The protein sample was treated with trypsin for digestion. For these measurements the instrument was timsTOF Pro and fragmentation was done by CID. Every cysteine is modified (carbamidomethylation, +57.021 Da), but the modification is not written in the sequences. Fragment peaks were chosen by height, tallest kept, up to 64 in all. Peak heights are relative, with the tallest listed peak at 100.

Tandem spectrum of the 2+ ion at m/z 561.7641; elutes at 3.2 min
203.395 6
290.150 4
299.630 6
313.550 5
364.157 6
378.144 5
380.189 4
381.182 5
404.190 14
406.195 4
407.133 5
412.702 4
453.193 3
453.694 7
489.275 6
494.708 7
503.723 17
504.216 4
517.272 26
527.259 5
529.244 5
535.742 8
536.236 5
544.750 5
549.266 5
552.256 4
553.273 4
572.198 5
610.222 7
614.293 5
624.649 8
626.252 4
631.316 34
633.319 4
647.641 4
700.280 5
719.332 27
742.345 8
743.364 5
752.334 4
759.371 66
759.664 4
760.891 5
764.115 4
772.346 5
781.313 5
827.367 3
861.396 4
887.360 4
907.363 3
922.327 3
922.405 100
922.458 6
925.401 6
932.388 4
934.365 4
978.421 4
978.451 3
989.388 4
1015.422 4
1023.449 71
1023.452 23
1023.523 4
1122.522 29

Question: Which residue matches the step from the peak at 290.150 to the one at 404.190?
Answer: The two peaks differ by 114.040; this matches asparagine (N), residue mass 114.043.

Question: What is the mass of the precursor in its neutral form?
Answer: (m/z − 1.00728) × 2 = 1121.514 Da.

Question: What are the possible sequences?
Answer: VTM(diox)QNLNDR
P(correct): 0.90

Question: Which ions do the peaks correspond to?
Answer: 290.150 -> y2; 404.190 -> y3; 517.272 -> y4; 631.316 -> y5; 759.371 -> y6; 380.189 -> y6^2+; 922.405 -> y7; 1023.452 -> y8; 364.157 -> b3; 719.332 -> b6; 614.293 -> y5-NH3; 742.345 -> y6-NH3; 453.193 -> y7-NH3^2+; 503.723 -> y8-NH3^2+; 1122.522 -> precursor

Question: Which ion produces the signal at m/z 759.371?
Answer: What appears at m/z 759.371 is y6, namely the last 6 residues (QNLNDR), charge 1+.